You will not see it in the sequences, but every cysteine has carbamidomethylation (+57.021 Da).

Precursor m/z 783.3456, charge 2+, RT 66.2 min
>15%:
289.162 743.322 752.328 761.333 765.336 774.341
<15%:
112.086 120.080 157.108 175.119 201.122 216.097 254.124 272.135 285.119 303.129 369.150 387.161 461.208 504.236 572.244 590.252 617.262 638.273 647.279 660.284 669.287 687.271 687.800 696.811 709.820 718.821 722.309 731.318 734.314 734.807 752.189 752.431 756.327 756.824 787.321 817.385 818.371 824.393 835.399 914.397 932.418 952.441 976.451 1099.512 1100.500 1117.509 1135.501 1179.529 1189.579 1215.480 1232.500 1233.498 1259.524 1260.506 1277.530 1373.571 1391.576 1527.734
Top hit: unassigned

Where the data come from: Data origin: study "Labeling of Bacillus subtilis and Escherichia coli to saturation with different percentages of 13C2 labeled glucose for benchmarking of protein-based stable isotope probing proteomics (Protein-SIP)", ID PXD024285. The study's record names Escherichia coli and Bacillus subtilis subsp. subtilis 6051-HGW. Experimental condition: strain: K12; material: cells; medium: M9 minimal medium with glucose; treatment: glucose-2-13C labeling; dose: 0% 13C2 glucose (natural abundance). Enzyme used for proteolysis: trypsin. Tandem mass spectra were obtained on Q Exactive Plus by means of HCD fragmentation.